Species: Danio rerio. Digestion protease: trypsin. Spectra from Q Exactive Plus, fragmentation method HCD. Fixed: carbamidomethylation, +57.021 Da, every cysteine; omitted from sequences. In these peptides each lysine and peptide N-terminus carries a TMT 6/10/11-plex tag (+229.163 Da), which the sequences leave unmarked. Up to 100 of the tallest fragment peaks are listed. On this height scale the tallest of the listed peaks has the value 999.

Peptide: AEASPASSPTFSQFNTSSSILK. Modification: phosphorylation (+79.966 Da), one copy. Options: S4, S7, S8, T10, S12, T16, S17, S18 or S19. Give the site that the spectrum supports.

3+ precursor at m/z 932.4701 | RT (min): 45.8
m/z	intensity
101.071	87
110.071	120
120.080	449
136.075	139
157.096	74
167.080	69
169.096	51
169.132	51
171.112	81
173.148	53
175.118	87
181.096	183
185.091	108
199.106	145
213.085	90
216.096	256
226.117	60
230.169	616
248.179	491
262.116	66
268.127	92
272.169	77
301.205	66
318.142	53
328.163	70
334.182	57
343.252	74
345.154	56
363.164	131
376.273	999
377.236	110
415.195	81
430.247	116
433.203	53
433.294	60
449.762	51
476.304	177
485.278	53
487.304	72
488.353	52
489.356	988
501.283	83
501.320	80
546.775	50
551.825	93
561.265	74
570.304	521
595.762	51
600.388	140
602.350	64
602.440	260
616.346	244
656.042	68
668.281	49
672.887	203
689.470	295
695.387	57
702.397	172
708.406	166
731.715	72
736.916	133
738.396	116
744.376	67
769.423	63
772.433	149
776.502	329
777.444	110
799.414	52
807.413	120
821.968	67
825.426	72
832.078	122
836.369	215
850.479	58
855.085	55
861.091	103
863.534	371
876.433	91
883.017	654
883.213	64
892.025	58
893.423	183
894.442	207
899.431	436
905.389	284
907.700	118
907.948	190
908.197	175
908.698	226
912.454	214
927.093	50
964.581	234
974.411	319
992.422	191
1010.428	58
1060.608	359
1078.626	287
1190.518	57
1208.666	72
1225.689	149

The modification is placed on S4, which gives AEAS(ph)PASSPTFSQFNTSSSILK. Compatible with b4 at 668.281 and b6 at 836.369: S4. Not compatible: S7. S4 fits b4 at 668.281 and b6 at 836.369; the alternative, S8, fails to. b4 at 668.281, b6 at 836.369 and b8 at 1010.428 can be explained by S4 but not by T10.

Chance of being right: 0.99
Matched peaks:
imm. Q 101.071
imm. F 120.080
internal-SP-CO 157.096
internal-SP-H2O 167.080
internal-PA 169.096
internal-PT-CO 171.112
internal-PT-H2O 181.096
internal-SP 185.091
internal-PT 199.106
internal-SQ 216.096
tag ion 230.169
internal-FN 262.116
b1 301.205
internal-FSQ-H2O 345.154
internal-FSQ 363.164
y1 376.273
b2 430.247
internal-SPTF 433.203
y2 489.356
b3 501.283
internal-PTFSQ 561.265
b4-H3PO4 570.304
y3 602.440
b4 668.281
y4 689.470
b6-H3PO4 738.396
y5 776.502
b7-H3PO4 825.426
b6 836.369
y6 863.534
b7-H2O 905.389
b8-H3PO4 912.454
y7 964.581
b8-H2O 992.422
b8 1010.428
y8-H2O 1060.608
y8 1078.626
b10-H2O 1190.518
y9-NH3 1208.666
y9 1225.689